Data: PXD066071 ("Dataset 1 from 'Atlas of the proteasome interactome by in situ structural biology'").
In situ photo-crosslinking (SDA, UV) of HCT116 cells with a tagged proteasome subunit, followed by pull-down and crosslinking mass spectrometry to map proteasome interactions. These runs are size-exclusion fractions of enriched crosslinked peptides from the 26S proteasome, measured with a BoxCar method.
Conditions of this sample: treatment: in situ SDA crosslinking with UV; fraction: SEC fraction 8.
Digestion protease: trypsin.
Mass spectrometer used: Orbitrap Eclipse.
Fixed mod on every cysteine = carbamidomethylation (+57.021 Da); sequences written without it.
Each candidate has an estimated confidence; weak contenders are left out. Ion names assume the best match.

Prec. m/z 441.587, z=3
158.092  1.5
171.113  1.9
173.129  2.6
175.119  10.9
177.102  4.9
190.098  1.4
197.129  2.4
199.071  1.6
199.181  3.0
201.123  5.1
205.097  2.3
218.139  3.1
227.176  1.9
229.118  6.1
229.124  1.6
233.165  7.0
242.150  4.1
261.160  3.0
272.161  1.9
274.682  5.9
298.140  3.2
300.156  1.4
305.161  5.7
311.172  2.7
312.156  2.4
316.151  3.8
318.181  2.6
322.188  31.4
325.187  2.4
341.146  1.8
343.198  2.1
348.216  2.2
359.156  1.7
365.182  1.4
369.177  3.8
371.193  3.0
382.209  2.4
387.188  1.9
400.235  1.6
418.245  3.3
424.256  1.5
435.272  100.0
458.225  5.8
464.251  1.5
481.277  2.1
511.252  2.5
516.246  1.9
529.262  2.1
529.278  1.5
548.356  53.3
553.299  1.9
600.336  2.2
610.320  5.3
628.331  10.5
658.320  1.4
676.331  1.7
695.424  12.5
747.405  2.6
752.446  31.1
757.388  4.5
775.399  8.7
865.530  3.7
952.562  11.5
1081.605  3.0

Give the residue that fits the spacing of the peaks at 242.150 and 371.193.
Spacing 129.043 -> glutamate (E), residue mass 129.043.

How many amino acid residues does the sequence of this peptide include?
12 residues long.

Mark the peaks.
175.119,y1 +R
322.188,y2 +F
435.272,y3 +L
218.139,y3^2+
548.356,y4 +I
274.682,y4^2+
695.424,y5 +F
348.216,y5^2+
752.446,y6 +G
865.530,y7 +L
952.562,y8 +S
1081.605,y9 +E
242.150,b3 +AAV
371.193,b4 +E
458.225,b5 +S
628.331,b7 +LG
775.399,b8 +F
158.092,y1-17
305.161,y2-17
418.245,y3-17
553.299,b6-18
610.320,b7-18
757.388,b8-18
343.198,a4
600.336,a7
747.405,a8
171.113,AV internal
173.129,SL-28 internal
177.102,GF-28 internal
199.181,IL-28 internal
201.123,SL internal
205.097,GF internal
227.176,IL internal
229.118,VE internal
233.165,FI-28 internal
261.160,FI internal
298.140,VES-18 internal
300.156,AVE internal
316.151,VES internal
318.181,LGF internal
387.188,AVES internal

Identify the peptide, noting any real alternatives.
AAVESLGFILFR (99%)

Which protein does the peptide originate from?
26S proteasome non-ATPase regulatory subunit 1 (PSMD1, Q99460), residues 617 to 628.

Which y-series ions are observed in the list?
y1, y2, y3, y4, y5, y6, y7, y8 and y9.